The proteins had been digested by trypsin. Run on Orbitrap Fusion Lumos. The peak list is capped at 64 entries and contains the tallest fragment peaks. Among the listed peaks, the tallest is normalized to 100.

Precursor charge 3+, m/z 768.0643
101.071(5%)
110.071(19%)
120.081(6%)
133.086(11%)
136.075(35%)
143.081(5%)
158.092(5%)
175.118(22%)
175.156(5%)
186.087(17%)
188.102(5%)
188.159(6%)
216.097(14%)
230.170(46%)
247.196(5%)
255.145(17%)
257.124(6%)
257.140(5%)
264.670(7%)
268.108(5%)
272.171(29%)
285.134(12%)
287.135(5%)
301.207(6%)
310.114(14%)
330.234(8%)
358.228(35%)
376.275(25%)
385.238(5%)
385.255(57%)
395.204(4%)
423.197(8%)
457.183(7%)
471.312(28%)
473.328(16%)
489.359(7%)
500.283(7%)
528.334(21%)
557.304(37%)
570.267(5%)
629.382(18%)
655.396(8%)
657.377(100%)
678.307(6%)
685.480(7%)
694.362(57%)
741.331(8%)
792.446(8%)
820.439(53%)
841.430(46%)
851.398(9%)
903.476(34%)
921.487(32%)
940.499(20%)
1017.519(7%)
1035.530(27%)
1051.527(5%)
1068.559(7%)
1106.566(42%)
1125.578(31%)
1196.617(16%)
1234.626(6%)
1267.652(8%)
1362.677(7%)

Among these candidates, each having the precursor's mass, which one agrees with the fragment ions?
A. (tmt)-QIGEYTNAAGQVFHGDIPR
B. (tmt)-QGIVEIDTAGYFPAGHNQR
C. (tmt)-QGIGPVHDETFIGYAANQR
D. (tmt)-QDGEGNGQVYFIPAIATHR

Option A. Compare the matched b and y ions: 22 for A, 3 for B, 3 for C and 2 for D.

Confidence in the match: secure
Assignments:
| m/z | ion |
|---|---|
| 657.377 | b4 |
| 694.362 | y6 |
| 385.255 | y3 |
| 820.439 | b5 |
| 841.430 | y7 |
| 230.170 | whole tag |
| 1106.566 | b8 |
| 557.304 | y5 |
| 358.228 | b1 |
| 136.075 | Y immonium |
| 903.476 | b6-18 |
| 921.487 | b6 |
| 1125.578 | y10 |
| 272.171 | y2 |
| 471.312 | b2 |
| 1035.530 | b7 |
| 175.118 | y1 |
| 528.334 | b3 |
| 940.499 | y8 |
| 110.071 | H immonium |
| 629.382 | a4 |
| 255.145 | y2-17 |
| 186.087 | internal-NA |
| 1196.617 | y11 |
| 216.097 | internal-TN |
| 310.114 | internal-HGD |
| 285.134 | internal-FH |
| 1267.652 | y12 |
| 792.446 | a5 |
| 423.197 | internal-HGDI |
| 330.234 | a1 |
| 1068.559 | y9 |
| 1017.519 | b7-18 |
| 457.183 | internal-FHGD |
| 1362.677 | b11 |
| 500.283 | y4 |
| 257.124 | internal-NAA |
| 1234.626 | b10 |
| 120.081 | F immonium |
| 1051.527 | y9-17 |
| 143.081 | internal-AA |
| 158.092 | y1-17 |
| 287.135 | internal-TNA |
| 188.102 | internal-TN-28 |
| 257.140 | internal-FH-28 |
| 101.071 | Q immonium |